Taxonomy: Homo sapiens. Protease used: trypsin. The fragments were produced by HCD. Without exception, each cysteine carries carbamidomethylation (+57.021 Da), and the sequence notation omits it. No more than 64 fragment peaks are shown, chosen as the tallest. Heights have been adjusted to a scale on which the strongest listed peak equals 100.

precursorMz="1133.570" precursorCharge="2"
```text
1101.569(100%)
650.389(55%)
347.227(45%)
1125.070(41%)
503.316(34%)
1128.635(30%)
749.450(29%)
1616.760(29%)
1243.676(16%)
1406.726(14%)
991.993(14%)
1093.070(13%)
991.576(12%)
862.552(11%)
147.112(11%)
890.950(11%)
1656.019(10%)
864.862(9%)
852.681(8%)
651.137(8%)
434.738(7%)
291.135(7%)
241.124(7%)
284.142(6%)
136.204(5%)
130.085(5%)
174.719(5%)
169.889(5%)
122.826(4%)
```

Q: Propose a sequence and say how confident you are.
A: LGLSDM[Oxidation]NLYDHELVFGVSLK (prob. 0.99)

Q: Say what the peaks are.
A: 1101.57 = precursor-CH4SO++ | 650.39 = y6 | 347.23 = y3 | 1125.07 = precursor-NH3++ | 503.32 = y5 | 1128.64 = y10 | 749.45 = y7 | 1616.76 = b14 | 1243.68 = y11 | 1406.73 = y12 | 991.99 = y17++ | 991.58 = y9 | 862.55 = y8 | 147.11 = y1 | 890.95 = y15++ | 130.09 = y1-NH3

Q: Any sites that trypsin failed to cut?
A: None present.

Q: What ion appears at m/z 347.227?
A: The m/z 347.227 peak is y3, meaning the last 3 residues (SLK), charge 1+.

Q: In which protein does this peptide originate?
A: Bleomycin hydrolase (BLMH, Q13867), residues 336 to 355.

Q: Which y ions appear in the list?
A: y1, y3, y5, y6, y7, y8, y9, y10, y11, y12, y15 and y17.